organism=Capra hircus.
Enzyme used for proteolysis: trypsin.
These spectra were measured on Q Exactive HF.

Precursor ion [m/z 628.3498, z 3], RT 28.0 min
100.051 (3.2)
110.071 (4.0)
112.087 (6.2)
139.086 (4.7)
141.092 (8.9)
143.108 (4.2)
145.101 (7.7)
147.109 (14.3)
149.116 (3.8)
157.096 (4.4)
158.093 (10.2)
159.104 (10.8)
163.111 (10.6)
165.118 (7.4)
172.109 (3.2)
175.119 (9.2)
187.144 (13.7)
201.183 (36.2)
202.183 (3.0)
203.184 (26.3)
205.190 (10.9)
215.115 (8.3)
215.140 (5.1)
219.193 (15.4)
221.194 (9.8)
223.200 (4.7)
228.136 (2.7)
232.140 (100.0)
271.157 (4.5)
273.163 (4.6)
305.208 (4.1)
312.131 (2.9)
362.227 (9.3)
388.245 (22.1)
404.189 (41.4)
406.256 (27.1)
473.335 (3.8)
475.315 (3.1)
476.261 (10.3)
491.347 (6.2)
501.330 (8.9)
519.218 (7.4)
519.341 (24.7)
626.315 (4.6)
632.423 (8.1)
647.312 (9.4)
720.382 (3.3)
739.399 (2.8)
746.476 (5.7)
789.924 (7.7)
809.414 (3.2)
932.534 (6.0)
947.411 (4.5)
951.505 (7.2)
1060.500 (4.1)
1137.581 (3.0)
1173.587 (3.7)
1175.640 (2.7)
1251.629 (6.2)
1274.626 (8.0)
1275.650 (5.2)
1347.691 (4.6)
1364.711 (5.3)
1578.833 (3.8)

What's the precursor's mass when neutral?
1882.028 Da, found by subtracting 1.00728 from the m/z and multiplying the difference by 3.

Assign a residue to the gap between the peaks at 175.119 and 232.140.
Peak-to-peak difference 57.021; matches glycine (G), residue mass 57.021.

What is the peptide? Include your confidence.
(itraq8)-TIINADK(itraq8)DGDGR [almost certain, 99%]

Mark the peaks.
175.119 is y1, 232.140 is y2, 404.189 is y4, 519.218 is y5, 951.505 is y6, 476.261 is y6++, 1137.581 is y8, 1251.629 is y9, 626.315 is y9++, 1364.711 is y10, 739.399 is y11++, 406.256 is b1, 519.341 is b2, 632.423 is b3, 746.476 is b4, 932.534 is b6, 158.093 is y1-NH3, 215.115 is y2-NH3, 1347.691 is y10-NH3, 501.330 is b2-H2O, 491.347 is a2, 228.136 is internal IN, 720.382 is internal DK(itraq8)DG, 112.087 is R-NH3 immonium

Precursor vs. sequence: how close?
m/z calculated: 628.3529. Resulting error: -5.0 ppm.